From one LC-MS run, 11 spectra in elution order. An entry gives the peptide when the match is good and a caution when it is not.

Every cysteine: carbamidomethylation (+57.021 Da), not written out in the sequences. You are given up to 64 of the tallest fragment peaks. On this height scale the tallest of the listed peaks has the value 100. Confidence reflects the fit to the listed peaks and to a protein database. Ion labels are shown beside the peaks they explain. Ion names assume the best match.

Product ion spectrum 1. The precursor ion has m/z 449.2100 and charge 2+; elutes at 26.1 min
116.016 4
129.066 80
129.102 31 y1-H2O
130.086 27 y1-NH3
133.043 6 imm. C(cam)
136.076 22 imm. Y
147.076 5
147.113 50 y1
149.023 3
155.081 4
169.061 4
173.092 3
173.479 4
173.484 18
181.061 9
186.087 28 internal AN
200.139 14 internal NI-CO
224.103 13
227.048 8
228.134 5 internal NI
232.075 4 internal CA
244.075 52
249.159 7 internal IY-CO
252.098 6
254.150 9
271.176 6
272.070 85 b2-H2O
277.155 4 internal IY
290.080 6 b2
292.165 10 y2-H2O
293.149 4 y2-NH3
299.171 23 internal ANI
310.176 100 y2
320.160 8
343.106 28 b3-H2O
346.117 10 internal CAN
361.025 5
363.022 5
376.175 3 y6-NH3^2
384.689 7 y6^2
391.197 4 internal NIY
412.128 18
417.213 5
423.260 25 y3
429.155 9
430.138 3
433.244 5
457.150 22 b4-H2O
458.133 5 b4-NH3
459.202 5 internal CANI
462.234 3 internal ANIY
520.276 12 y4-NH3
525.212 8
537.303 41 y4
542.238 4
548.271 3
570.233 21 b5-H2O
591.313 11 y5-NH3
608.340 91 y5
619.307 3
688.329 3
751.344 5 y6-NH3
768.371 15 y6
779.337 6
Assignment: ECANIYK
Conf.: near certain, 99%
Precursor error: -0.8 ppm | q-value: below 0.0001

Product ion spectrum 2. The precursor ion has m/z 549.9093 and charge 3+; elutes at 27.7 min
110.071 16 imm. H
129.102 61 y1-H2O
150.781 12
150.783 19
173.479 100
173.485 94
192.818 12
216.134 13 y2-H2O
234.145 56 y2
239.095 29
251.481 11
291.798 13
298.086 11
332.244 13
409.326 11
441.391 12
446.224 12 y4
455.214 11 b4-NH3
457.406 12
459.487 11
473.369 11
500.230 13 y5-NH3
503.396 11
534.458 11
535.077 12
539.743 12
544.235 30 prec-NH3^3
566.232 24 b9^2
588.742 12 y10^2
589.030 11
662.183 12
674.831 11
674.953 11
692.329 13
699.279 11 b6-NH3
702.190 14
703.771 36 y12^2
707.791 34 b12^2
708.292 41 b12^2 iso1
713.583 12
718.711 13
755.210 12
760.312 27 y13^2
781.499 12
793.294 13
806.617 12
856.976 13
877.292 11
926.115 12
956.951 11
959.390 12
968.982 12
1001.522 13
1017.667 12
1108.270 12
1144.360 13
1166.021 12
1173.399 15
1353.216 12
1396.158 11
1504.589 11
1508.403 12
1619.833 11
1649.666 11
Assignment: KLDDDEYHDAPDSK
Conf.: very likely, 90%
Precursor error: +0.0 ppm | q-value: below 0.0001

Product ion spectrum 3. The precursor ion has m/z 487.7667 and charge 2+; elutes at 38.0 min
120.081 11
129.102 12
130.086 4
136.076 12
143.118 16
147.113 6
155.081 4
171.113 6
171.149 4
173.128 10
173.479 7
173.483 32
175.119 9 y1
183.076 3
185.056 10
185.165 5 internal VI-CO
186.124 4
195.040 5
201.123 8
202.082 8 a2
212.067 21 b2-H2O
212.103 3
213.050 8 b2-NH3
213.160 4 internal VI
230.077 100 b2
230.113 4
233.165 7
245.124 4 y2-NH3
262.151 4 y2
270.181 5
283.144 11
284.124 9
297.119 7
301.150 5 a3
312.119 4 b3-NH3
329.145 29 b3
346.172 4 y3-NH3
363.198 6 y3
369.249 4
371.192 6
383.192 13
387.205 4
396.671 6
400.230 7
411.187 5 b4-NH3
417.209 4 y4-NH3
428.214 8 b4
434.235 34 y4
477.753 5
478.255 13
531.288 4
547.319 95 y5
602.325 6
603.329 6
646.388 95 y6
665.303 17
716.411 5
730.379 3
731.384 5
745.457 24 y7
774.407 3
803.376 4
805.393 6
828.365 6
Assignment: DNVVIATSR
Conf.: near certain, 99%
Precursor error: -0.4 ppm | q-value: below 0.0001

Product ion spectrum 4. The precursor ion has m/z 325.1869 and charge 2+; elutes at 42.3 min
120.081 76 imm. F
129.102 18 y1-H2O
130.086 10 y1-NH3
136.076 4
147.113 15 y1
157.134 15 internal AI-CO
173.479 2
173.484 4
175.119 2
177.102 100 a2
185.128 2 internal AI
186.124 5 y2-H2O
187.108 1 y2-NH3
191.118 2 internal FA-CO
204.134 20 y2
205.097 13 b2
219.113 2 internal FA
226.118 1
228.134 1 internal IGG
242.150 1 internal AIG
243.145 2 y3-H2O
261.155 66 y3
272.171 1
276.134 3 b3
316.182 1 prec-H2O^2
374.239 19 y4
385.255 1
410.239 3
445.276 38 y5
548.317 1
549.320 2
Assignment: GFAIGGK
Conf.: near certain, 99%
Precursor error: -0.4 ppm | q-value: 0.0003

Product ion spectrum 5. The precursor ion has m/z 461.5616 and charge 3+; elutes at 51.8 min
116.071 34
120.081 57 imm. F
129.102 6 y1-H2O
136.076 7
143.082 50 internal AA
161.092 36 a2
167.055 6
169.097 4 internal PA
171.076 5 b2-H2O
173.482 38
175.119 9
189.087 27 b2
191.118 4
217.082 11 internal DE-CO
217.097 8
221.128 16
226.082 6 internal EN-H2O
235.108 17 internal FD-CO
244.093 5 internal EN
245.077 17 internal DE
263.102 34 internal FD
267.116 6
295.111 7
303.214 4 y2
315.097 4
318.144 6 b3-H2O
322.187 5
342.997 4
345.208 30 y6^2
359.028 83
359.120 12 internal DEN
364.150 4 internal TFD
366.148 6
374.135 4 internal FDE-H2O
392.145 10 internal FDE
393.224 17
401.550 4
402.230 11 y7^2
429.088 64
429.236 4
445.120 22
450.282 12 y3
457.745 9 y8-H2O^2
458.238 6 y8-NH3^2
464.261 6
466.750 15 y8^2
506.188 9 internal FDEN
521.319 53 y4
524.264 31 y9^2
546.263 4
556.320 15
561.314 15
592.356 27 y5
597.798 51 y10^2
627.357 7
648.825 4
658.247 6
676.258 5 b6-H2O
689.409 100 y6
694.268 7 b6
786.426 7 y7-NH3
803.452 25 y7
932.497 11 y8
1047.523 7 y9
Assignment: STFDENPAAFRK
Conf.: near certain, 99%
Precursor error: +0.2 ppm | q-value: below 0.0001

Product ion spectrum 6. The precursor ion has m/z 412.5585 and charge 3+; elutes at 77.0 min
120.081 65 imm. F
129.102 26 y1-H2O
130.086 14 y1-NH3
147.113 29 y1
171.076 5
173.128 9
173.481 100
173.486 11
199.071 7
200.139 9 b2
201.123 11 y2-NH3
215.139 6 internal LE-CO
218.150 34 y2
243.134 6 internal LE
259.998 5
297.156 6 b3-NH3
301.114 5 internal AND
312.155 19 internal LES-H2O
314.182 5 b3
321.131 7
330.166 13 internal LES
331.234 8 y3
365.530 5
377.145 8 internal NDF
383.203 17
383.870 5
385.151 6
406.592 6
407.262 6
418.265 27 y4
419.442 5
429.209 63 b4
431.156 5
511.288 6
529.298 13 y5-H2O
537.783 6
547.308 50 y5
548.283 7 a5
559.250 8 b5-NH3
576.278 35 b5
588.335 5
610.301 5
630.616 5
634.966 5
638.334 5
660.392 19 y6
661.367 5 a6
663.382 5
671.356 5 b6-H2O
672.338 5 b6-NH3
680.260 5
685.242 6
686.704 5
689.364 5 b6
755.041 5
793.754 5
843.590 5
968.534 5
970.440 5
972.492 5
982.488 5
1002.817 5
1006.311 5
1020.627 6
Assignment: KANDFLESLAK
Conf.: near certain, 99%
Precursor error: -1.7 ppm | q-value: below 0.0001

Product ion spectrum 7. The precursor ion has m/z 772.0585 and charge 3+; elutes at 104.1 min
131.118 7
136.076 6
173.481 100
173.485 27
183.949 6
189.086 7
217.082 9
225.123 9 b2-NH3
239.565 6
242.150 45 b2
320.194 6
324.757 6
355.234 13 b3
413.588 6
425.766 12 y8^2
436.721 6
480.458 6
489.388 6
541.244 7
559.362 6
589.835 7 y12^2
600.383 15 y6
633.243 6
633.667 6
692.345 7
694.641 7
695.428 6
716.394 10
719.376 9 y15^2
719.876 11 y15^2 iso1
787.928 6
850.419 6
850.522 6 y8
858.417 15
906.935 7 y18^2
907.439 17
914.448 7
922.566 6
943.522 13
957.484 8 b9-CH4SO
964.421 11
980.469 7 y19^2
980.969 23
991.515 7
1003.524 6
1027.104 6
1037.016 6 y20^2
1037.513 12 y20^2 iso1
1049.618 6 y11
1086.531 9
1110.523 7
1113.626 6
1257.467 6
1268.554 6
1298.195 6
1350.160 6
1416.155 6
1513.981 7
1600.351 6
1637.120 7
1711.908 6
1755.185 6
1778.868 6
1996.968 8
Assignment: LQLFNNM[Oxidation]SGDEGAAHIAGLLAR
Conf.: very likely, 90%
Precursor error: +0.0 ppm | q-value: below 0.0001

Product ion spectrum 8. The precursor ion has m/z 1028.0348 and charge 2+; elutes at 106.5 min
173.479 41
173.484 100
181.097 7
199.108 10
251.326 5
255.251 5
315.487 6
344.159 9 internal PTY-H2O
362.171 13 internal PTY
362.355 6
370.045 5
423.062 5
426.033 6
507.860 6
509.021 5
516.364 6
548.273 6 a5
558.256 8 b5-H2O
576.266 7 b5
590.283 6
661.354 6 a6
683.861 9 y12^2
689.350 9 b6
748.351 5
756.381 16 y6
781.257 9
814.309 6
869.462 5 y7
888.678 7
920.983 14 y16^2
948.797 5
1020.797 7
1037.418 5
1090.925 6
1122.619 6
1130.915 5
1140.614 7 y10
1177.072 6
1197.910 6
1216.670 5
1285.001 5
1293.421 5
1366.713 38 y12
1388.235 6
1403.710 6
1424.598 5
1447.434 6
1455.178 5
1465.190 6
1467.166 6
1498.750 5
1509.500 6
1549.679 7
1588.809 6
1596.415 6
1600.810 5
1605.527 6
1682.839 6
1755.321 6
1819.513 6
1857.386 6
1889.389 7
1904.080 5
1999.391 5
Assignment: DVPTYLPEGTILPCNLPR
Conf.: very likely, 90%
Precursor error: +2.1 ppm | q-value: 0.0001

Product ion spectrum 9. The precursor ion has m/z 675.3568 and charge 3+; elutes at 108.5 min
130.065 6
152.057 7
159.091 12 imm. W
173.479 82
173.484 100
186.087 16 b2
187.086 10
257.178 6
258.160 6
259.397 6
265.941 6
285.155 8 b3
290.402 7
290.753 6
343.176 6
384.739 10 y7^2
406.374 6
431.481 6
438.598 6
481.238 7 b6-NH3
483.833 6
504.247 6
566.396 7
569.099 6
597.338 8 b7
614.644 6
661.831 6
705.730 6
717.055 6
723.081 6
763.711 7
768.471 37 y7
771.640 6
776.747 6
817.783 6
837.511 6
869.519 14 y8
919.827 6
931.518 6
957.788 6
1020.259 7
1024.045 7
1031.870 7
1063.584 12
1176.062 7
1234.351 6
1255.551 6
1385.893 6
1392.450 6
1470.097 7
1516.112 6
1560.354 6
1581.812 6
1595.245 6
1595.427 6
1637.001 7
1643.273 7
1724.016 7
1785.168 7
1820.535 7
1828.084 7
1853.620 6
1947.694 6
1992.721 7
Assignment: ANVAAAVAEDGWTPLQLAAR
Conf.: very likely, 90%
Precursor error: -0.1 ppm | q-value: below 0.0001

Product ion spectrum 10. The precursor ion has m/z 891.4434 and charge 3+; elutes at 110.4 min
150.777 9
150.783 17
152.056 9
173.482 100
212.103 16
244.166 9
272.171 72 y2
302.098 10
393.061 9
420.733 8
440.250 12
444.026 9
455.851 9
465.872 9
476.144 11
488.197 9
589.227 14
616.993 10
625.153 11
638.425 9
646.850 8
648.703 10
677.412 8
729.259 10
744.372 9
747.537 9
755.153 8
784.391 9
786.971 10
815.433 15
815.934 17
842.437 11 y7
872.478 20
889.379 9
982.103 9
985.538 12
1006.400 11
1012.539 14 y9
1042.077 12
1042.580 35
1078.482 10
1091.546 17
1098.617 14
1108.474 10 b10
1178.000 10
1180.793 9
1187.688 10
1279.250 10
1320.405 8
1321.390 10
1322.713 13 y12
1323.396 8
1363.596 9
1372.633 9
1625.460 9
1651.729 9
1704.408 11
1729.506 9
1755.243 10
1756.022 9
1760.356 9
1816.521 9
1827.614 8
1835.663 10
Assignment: AQAANFPFCTIEPNVGIVQVEDPR
Conf.: toss-up, 60%

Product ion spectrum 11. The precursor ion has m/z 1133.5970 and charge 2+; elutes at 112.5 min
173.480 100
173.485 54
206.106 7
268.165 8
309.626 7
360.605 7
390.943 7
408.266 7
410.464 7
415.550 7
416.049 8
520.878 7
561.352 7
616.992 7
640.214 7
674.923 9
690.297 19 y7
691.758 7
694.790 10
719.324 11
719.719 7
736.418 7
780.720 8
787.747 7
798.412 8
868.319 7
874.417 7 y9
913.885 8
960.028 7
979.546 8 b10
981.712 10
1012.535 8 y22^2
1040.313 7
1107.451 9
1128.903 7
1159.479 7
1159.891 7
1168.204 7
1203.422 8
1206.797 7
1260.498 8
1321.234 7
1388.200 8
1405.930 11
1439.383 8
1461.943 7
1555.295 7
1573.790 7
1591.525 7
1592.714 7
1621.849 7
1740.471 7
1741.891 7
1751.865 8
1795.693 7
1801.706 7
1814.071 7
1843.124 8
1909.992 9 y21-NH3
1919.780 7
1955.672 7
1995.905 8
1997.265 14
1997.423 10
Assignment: ELPAVLGLEGVGSVAALGPGCSGR
Conf.: toss-up, 60%

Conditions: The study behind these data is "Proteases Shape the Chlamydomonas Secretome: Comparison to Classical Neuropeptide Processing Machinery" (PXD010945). This one is from Chlamydomonas reinhardtii. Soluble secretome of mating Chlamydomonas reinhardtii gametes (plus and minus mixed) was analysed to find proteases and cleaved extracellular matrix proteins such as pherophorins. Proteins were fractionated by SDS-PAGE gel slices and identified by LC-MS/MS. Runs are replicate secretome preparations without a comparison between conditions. Recorded for this sample: material: soluble secretome of mating gametes; extract: SDS-PAGE gel slice, tryptic digest. The digesting enzyme was trypsin. Spectra from Orbitrap Fusion, fragmentation method HCD.